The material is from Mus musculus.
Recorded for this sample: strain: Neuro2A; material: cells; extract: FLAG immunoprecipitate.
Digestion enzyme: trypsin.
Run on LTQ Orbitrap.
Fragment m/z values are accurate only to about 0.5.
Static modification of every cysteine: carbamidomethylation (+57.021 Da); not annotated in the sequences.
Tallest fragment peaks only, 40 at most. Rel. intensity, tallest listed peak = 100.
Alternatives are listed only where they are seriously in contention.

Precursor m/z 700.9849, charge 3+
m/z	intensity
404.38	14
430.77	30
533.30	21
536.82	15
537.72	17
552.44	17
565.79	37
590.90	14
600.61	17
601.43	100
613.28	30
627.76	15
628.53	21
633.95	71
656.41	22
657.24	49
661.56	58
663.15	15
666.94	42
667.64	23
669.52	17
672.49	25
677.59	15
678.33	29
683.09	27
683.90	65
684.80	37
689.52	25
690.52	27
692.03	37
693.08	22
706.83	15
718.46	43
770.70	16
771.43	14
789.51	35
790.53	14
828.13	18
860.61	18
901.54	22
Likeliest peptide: SDEDNKPDAGPDAAGKESAAR (99%)
PTMs: none
Formula: C83H133N27O37
Precursor error: -1.3 ppm
Backbone bonds with an ion: 12 of 20
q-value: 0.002
Protein: A-kinase anchor protein 12 (Akap12, Q9WTQ5)
Location: 1469-1489
Fragment assignments: y4 404.38, y5 533.30, y11^2+ 536.82, y18^3+ 590.90, y19^3+ 633.95, b13^2+ 657.24, y6 661.56, b6 689.52, y15^2+ 706.83, y7 718.46, y8 789.51, y8 isotope 790.53, y17^2+ 828.13, y9 860.61, b8 901.54